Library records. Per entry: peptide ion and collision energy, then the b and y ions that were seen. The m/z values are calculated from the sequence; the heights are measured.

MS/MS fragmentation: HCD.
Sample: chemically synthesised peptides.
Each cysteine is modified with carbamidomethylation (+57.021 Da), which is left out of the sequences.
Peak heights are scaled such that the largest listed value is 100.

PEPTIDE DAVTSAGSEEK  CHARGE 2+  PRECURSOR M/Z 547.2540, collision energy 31
147.113 : 6 <y1>, 187.071 : 49 <b2>, 276.155 : 5 <y2>, 286.140 : 22 <b3>, 387.187 : 11 <b4>, 404.688 : 3 <y8(2+)>
405.198 : 3 <y3>, 454.222 : 3 <y9(2+)>, 492.230 : 4 <y4>, 545.257 : 2 <b6>, 549.251 : 19 <y5>, 620.289 : 18 <y6>
689.310 : 3 <b8>, 707.321 : 48 <y7>, 808.368 : 100 <y8>, 818.353 : 2 <b9>, 907.437 : 18 <y9>

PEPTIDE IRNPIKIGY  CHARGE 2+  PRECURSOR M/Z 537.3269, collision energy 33
182.081 : 24 <y1>, 239.103 : 23 <y2>, 241.148 : 2 <b4(2+)>, 270.192 : 6 <b2>, 297.690 : 2 <b5(2+)>, 352.187 : 10 <y3>
361.737 : 3 <b6(2+)>, 384.235 : 19 <b3>, 418.279 : 62 <b7(2+)>, 446.790 : 29 <b8(2+)>, 480.282 : 12 <y4>, 481.288 : 6 <b4>
594.372 : 78 <b5>, 690.419 : 3 <y6>, 722.467 : 100 <b6>, 804.461 : 2 <y7>, 835.551 : 10 <b7>, 892.573 : 2 <b8>

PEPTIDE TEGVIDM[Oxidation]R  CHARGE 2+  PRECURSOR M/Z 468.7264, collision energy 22
175.119 : 1 <y1>, 231.098 : 68 <b2>, 275.636 : 1 <y4(2+)>, 288.119 : 17 <b3>, 322.154 : 13 <y2>, 325.171 : 1 <y5(2+)>
353.681 : 3 <y6(2+)>, 387.187 : 19 <b4>, 418.203 : 4 <y7(2+)>, 437.181 : 15 <y3>, 500.271 : 3 <b5>, 550.265 : 50 <y4>
615.298 : 2 <b6>, 649.334 : 7 <y5>, 706.355 : 100 <y6>, 762.334 : 1 <b7>, 835.398 : 2 <y7>

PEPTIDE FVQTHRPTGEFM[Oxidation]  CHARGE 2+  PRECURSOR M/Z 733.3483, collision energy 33
166.053 : 100 <y1>, 247.144 : 56 <b2>, 313.122 : 78 <y2>, 375.203 : 38 <b3>, 476.250 : 13 <b4>, 484.259 : 3 <b8(2+)>
495.727 : 12 <y8(2+)>, 499.186 : 5 <y4>, 512.770 : 5 <b9(2+)>, 546.251 : 11 <y9(2+)>, 577.291 : 68 <b10(2+)>, 600.233 : 3 <y5>
610.280 : 30 <y10(2+)>, 613.309 : 9 <b5>, 650.825 : 42 <b11(2+)>, 659.814 : 21 <y11(2+)>, 697.286 : 39 <y6>, 769.410 : 56 <b6>
853.387 : 38 <y7>, 967.511 : 8 <b8>, 990.446 : 52 <y8>, 1024.532 : 7 <b9>, 1091.494 : 60 <y9>, 1153.575 : 49 <b10>
1219.552 : 40 <y10>, 1300.643 : 12 <b11>, 1318.621 : 5 <y11>